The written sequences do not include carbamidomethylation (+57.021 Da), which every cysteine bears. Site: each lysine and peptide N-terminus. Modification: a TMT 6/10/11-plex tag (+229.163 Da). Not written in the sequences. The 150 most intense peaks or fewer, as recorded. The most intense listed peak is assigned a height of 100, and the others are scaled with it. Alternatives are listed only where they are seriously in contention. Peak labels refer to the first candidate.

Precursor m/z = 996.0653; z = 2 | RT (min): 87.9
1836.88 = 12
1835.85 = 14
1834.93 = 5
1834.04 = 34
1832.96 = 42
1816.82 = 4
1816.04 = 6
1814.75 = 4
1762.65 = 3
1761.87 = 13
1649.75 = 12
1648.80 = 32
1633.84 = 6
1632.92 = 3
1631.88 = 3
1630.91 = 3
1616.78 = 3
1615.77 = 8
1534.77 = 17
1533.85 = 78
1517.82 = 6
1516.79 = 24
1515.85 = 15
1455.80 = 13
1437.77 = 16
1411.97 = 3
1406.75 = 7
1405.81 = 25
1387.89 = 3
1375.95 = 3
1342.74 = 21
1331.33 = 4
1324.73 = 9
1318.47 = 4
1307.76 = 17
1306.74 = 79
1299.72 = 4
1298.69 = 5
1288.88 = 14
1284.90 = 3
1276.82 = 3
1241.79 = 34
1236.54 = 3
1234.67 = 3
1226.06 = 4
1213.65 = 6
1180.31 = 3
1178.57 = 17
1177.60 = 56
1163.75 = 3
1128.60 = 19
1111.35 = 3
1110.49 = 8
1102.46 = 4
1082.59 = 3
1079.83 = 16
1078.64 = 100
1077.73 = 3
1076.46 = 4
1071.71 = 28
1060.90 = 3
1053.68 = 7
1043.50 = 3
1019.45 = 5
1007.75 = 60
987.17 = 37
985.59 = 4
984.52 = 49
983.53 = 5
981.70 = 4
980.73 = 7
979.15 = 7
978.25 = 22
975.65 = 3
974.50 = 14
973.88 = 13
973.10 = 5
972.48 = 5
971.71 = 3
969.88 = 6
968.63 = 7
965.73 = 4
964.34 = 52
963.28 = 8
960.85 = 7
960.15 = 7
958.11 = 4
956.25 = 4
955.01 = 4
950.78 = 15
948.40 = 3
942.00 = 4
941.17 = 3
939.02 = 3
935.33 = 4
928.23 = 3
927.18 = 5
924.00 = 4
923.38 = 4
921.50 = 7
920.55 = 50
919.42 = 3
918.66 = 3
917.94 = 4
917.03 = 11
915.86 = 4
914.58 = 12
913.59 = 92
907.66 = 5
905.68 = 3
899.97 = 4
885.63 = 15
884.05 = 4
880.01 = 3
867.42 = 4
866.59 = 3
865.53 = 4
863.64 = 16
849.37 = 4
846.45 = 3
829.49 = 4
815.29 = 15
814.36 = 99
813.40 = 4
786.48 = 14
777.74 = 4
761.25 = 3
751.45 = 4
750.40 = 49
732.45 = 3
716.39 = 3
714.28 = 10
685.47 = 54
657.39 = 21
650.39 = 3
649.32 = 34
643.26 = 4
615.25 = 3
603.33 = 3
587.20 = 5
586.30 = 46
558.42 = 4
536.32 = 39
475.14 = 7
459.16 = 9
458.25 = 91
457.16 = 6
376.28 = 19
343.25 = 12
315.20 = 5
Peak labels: y1 +K = 376.28, y2 +C = 536.32, y3 +L = 649.32, y4 +T = 750.40, y5 +L = 863.64, y6 +G = 920.55, y7 +S = 1007.75, y8 +A = 1078.64, y9 +V = 1177.60, y10 +E = 1306.74, y11 +V = 1405.81, y12 +Q = 1533.85, y13 +D = 1648.80, b1 +L = 343.25, b2 +D = 458.25, b3 +Q = 586.30, b4 +V = 685.47, b5 +E = 814.36, b6 +V = 913.59, b7 +A = 984.52, b8 +S = 1071.71, b9 +G = 1128.60, b10 +L = 1241.79, b11 +T = 1342.74, b12 +L = 1455.80, b13 +C = 1615.77, y4-H2O = 732.45, y5-NH3 = 846.45, y12-H2O = 1515.85, y12-NH3 = 1516.79, y13-H2O = 1630.91, b8-H2O = 1053.68, b11-H2O = 1324.73, b12-H2O = 1437.77, a1 = 315.20, a3 = 558.42, a4 = 657.39, a5 = 786.48, a6 = 885.63, precursor-H2O^2 = 987.17, b2 13C = 459.16, b3 13C = 587.20, y3 13C = 650.39, y4 13C = 751.45, b5 13C = 815.29, b6 13C = 914.58, y6 13C = 921.50, b7 13C = 985.59, y8 13C = 1079.83, y9 13C = 1178.57, y10 13C = 1307.76, y11 13C = 1406.75, y12-NH3 13C = 1517.82, y12 13C = 1534.77, b13 13C = 1616.78, y13 13C = 1649.75
Possible identities:
1. LDQVEVASGLTLCK | 0.99
Modified residues: only the fixed ones | Monoisotopic mass: 1990.1175 Da | Precursor mass error: -0.7 ppm | Protein: Cathepsin D (CTSD, P07339) | Precursor neutral mass: 1990.116 Da | Specificity: one end was not made by the enzyme

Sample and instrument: The sample was taken from Homo sapiens. Sample details: material: bronchoalveolar lavage fluid supernatant; mixed groups: active TB pretreatment and end of treatment in one TMT set; extract: albumin and IgG depleted, C18 StageTip fractionated peptides; fraction: fraction 6. The digesting enzyme was trypsin. How were the spectra acquired? On Orbitrap Fusion Lumos, using CID. Fragment masses are of low resolution, good to about 0.5 m/z.